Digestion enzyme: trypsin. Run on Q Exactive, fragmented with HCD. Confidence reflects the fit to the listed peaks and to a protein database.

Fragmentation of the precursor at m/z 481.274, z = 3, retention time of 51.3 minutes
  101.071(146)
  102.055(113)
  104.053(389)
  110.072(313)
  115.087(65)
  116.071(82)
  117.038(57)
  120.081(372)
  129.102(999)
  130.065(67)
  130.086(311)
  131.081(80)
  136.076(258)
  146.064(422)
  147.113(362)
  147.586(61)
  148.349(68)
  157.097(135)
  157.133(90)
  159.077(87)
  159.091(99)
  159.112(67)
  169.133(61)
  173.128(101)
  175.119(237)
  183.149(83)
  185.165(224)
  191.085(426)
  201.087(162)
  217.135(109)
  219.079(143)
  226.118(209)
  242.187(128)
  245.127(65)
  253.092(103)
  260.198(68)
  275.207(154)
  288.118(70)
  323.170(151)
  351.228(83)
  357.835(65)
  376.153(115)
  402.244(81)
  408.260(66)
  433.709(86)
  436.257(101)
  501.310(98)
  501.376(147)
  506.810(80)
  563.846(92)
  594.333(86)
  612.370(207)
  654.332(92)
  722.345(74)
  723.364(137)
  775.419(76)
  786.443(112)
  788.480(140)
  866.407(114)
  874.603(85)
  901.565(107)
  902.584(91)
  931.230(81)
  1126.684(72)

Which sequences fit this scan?
M(ox)APPQISAEILKK [almost certain]

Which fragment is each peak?
101.071: imm(Q)
102.055: imm(E)
104.053: imm(M)
129.102: y1-H2O
130.086: y1-NH3
147.113: y1
191.085: a2
219.079: b2
275.207: y2
288.118: internal SAE
323.170: internal PPQ
351.228: y6 2+
436.257: internal PPQI
501.376: y4
506.810: y9-NH3 2+
563.846: y10 2+
612.370: y11 2+
654.332: b6
788.480: y7
901.565: y8
1126.684: y10

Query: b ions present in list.
b2 and b6.